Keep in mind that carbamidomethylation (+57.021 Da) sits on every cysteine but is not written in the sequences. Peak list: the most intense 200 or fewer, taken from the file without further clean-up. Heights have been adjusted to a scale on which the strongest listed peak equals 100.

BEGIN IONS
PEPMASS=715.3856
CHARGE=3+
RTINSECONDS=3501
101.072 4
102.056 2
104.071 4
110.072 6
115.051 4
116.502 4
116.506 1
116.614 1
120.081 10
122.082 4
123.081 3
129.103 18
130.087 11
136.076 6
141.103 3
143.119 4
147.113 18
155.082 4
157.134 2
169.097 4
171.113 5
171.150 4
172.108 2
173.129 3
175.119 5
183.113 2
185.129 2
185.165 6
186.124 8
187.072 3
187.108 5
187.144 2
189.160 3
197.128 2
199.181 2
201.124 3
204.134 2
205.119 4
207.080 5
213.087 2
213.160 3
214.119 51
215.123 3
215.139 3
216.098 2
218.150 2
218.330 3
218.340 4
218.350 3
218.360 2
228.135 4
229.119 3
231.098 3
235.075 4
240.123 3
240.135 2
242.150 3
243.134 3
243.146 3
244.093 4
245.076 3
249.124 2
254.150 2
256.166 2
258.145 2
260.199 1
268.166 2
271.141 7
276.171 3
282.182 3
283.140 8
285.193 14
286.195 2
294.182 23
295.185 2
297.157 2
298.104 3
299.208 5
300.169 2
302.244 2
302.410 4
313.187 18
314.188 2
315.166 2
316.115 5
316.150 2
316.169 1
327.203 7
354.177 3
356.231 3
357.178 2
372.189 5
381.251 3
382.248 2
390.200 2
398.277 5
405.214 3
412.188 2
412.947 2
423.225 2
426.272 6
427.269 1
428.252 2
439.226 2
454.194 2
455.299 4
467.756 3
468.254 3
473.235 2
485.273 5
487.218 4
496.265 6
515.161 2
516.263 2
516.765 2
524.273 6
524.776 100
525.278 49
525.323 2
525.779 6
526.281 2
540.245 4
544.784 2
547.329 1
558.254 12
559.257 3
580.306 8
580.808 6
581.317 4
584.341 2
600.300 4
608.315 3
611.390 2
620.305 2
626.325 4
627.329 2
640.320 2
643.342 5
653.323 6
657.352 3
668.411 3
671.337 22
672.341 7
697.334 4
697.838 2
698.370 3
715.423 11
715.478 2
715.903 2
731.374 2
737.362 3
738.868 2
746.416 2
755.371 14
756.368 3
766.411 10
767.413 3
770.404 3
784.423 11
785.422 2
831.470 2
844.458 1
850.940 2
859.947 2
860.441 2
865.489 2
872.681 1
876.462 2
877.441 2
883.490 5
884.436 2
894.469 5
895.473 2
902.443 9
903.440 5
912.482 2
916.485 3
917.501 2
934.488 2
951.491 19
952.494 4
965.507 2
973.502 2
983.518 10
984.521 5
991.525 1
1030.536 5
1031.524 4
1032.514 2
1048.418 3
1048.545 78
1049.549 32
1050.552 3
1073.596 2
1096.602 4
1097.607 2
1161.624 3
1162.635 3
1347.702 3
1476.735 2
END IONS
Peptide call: GGVVLK(+114.04)EDALPGQK(+114.04)TEFK (0.90)
Modified residues: a diglycine remnant of ubiquitin on K6 and a diglycine remnant of ubiquitin on K14; Chemical formula: C94H154N26O31; Theoretical neutral mass: 2143.1273 Da; Precursor error: +3.6 ppm; Share of listed intensity explained: 66%; Backbone bonds with an ion: 16 of 17; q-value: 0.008; Protein match: Basigin (BSG, P35613); Taxon: Homo sapiens; Order taken from the database: none
Peak identities:
101.072  imm. Q
102.056  imm. E
115.051  b2
120.081  imm. F
129.103  y1-H2O
130.087  y1-NH3
147.113  y1
155.082  internal PG
157.134  internal AL-CO
185.129  internal AL
185.165  internal VL-CO
186.124  a3
187.072  internal DA
213.087  internal TE-H2O
213.160  internal VL
214.119  b3
215.123  b3 13C
231.098  internal TE
245.076  internal ED
256.166  internal GVV
268.166  internal LPG
276.171  y2-H2O
282.182  internal ALP
283.140  internal PGQ
285.193  a4
286.195  a4 13C
294.182  y2
295.185  y2 13C
298.104  internal EDA-H2O
313.187  b4
314.188  b4 13C
316.115  internal EDA
354.177  internal K(+114.04)E-H2O
356.231  internal LK(+114.04)
372.189  internal K(+114.04)E
398.277  a5
405.214  y3-H2O
423.225  y3
426.272  b5
439.226  y6-NH3^2+
455.299  internal VLK(+114.04)
473.235  internal K(+114.04)TE
485.273  internal LK(+114.04)E
487.218  internal K(+114.04)ED
516.263  y8-NH3^2+
516.765  y8-NH3^2+ 13C
524.273  y4
524.776  y8^2+
525.278  internal PGQK(+114.04)
526.281  internal PGQK(+114.04) 13C
558.254  internal K(+114.04)EDA
559.257  internal K(+114.04)EDA 13C
581.317  y9^2+
584.341  internal VLK(+114.04)E
600.300  internal LK(+114.04)ED
620.305  internal K(+114.04)TEF
626.325  internal PGQK(+114.04)T
627.329  internal PGQK(+114.04)T 13C
668.411  b6
738.868  y12^2+
755.371  internal PGQK(+114.04)TE
756.368  internal PGQK(+114.04)TE 13C
766.411  y5
767.413  y5 13C
850.940  y13-H2O^2+
859.947  y13^2+
860.441  y13^2+ 13C
876.462  y6-H2O
877.441  y6-NH3
894.469  y6
895.473  y6 13C
912.482  b8
916.485  y14^2+
951.491  y7
952.494  y7 13C
965.507  b9-H2O
983.518  b9
984.521  b9 13C
1030.536  y8-H2O
1031.524  y8-NH3
1048.545  y8
1049.549  y8 13C
1050.552  y8 13C2
1096.602  b10
1097.607  b10 13C
1161.624  y9
1162.635  y9 13C
1347.702  y11
1476.735  y12

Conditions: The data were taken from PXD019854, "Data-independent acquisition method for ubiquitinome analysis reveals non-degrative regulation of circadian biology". Sampled organism(s): Homo sapiens. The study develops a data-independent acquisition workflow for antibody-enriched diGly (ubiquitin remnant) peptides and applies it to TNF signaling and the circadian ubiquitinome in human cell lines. The sample: strain: U2OS; material: cells; treatment: MG132 (proteasome inhibitor); dose: 10 µM; time: 4 h; medium: DMEM with 10% fetal bovine serum; extract: diGly (K-ε-GG) antibody enrichment; fraction: pool P1. Proteolytic enzyme: trypsin. Tandem mass spectra were obtained on Q Exactive by means of HCD fragmentation.